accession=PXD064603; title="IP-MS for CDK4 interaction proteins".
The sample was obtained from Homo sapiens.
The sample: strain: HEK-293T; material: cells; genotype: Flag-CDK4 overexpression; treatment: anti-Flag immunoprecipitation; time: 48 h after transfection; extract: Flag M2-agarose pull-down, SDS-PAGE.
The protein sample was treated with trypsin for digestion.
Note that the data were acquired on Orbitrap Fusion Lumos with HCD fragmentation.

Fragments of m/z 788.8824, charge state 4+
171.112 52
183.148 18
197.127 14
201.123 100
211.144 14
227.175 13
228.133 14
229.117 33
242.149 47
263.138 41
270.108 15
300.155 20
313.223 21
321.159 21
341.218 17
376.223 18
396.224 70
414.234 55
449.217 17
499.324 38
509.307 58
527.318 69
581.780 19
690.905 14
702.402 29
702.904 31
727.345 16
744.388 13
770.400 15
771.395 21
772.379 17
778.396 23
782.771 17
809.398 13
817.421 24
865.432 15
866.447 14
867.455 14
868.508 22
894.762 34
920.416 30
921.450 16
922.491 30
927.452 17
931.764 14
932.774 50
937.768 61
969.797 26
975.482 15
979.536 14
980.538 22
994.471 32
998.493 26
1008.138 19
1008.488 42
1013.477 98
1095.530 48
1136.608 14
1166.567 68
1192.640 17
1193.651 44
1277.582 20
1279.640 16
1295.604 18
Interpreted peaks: 201.123 = a2; 229.117 = b2; 817.421 = y15^2; 865.432 = y23^3; 868.508 = y8; 922.491 = y17^2; 932.774 = y25^3; 975.482 = y26^3
Top hit: DLQDSFDC[Propionamide]GEKPLFDSTTDVHTVASLLK
Conf.: outside chance, 30%
Close rivals: something else (favoured, 70%)
Measured neutral mass: 3151.500 Da